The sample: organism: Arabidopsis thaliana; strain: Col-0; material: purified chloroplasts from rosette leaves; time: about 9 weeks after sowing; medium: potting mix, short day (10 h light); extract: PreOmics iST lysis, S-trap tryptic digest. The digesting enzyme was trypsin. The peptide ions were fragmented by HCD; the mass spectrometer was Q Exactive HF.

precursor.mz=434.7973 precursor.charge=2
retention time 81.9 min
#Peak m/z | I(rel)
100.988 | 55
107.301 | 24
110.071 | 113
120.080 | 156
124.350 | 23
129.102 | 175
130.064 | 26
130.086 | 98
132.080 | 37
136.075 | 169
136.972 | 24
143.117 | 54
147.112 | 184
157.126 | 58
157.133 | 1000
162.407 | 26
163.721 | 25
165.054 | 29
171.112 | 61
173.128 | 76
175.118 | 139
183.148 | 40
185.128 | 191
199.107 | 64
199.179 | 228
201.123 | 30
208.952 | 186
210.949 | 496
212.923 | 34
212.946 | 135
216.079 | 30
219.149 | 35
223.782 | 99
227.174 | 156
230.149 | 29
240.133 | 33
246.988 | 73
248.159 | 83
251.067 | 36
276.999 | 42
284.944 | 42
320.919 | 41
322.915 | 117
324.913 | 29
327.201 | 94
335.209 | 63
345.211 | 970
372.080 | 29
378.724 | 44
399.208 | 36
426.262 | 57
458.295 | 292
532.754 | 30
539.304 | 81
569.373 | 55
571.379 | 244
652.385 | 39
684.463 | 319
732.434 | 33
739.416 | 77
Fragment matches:
- y1+ +K, 147.11
- y2+ +T, 248.16
- y3+ +P, 345.21
- y4+ +L, 458.30
- y5+ +I, 571.38
- y6+ +I, 684.46
- b2+ +AI, 185.13
- y1-H2O+, 129.10
- y1-NH3+, 130.09
- y2-H2O+, 230.15
- y3-H2O+, 327.20
- a2+, 157.13
- internal-PT-CO, 171.11
- internal-PT, 199.11
- internal-II-CO, 199.18
- internal-II, 227.17
What it could be:
#1 AIIILPTK - 99%
Modifications: none | Elemental formula: C42H77N9O10 | Cleavages seen: 6 of 7 | Measured neutral mass: 867.580 Da | Residues whose order the peaks leave open: A1-I2